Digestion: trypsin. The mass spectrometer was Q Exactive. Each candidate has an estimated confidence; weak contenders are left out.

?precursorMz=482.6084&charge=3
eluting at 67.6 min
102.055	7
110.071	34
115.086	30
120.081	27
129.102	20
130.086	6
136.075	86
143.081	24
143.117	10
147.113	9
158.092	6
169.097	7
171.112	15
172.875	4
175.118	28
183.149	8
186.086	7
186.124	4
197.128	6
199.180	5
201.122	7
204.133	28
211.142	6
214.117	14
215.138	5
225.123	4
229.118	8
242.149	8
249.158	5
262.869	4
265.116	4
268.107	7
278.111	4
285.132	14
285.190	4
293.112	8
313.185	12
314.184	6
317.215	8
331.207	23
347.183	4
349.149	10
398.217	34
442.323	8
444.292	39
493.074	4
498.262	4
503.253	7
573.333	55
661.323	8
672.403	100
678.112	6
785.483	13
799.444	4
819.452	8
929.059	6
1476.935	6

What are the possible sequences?
AAAVANYLVELGVR
Match probability: 0.99

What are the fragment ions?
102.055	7 immonium E
110.071	34 none
115.086	30 a2
120.081	27 none
129.102	20 none
130.086	6 none
136.075	86 immonium Y
143.081	24 b2
143.117	10 int AV-CO
147.113	9 none
158.092	6 y1-NH3
169.097	7 none
171.112	15 int AV
172.875	4 none
175.118	28 y1
183.149	8 none
186.086	7 int AN
186.124	4 a3
197.128	6 none
199.180	5 none
201.122	7 int VE-CO
204.133	28 none
211.142	6 none
214.117	14 b3
215.138	5 none
225.123	4 none
229.118	8 int VE
242.149	8 int AAV
249.158	5 none
262.869	4 none
265.116	4 none
268.107	7 none
278.111	4 int NY
285.132	14 none
285.190	4 a4
293.112	8 none
313.185	12 b4
314.184	6 y3-NH3
317.215	8 none
331.207	23 y3
347.183	4 none
349.149	10 int ANY
398.217	34 none
442.323	8 none
444.292	39 y4
493.074	4 none
498.262	4 b6
503.253	7 none
573.333	55 y5
661.323	8 b7
672.403	100 y6
678.112	6 none
785.483	13 y7
799.444	4 none
819.452	8 none
929.059	6 none
1476.935	6 none

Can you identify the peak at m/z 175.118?
m/z 175.118 is due to y1, that is, the last residue (R), charge 1+.